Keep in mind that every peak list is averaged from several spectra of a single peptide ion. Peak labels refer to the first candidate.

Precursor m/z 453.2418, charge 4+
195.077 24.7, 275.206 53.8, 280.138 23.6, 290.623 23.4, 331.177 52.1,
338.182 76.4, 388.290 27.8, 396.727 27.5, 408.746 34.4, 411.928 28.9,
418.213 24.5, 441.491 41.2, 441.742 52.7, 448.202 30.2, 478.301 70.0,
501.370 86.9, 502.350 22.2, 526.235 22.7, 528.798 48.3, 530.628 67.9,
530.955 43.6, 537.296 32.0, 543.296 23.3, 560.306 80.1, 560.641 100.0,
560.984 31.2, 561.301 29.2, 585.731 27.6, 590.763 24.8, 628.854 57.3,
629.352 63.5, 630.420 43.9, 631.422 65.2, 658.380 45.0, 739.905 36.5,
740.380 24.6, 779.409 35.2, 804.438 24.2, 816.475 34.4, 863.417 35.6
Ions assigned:
275.206,y2
388.290,y3
501.370,y4
630.420,y5
816.475,y6
408.746,y6(2+)
658.380,y10(2+)
739.905,y11(2+)
804.438,y12(2+)
560.306,y13(3+)
590.763,b9(2+)
560.641,y13(3+) 13C
560.984,y13(3+) 13C2
Plausible peptides:
1. MAEYKEELWELLKK: 99%
Chemical formula: C84H132N18O24S; Residues whose order the peaks leave open: K5-L8

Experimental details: Species: Zea mays. The method of fragmentation was CID.